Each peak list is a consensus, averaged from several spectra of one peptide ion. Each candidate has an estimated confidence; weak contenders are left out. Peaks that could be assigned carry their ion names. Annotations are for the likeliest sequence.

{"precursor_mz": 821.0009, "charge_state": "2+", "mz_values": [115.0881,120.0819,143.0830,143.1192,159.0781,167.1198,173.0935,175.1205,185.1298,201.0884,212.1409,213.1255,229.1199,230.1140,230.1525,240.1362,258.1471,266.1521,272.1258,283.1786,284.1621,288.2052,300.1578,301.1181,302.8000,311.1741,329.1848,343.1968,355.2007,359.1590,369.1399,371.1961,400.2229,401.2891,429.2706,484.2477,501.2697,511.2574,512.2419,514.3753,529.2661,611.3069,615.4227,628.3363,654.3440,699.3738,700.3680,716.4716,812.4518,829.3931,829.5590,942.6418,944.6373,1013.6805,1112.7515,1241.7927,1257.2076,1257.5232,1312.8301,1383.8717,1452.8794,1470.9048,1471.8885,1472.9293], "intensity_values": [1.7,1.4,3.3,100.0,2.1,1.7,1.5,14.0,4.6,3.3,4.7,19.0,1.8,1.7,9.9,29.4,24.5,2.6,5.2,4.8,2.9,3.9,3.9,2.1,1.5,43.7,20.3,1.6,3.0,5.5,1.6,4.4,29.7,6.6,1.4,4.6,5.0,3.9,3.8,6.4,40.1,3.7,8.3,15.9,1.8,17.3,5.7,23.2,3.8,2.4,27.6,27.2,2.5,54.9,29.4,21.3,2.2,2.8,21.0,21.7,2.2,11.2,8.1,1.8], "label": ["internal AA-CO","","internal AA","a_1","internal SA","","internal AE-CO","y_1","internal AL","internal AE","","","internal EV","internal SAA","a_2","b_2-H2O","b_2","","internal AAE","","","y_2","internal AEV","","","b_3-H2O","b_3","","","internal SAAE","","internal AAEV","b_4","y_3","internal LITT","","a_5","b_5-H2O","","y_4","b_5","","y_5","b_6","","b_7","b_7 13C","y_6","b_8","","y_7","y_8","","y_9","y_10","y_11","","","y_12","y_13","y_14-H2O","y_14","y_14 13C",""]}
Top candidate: [Carbamidomethyl]-LSAAEVALITTLLLR
Assignment confidence: near certain, 99%
Modified residues: carbamidomethylation on the N-terminus
Share of listed intensity explained: 90%
Bond coverage: 14 of 14
From protein: UPF0502 protein YceH (yceH, P29217)
Residues: 95-109
Organism: Escherichia coli
Residues whose order the peaks leave open: none

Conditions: Sample: Escherichia coli. Fragmentation = HCD.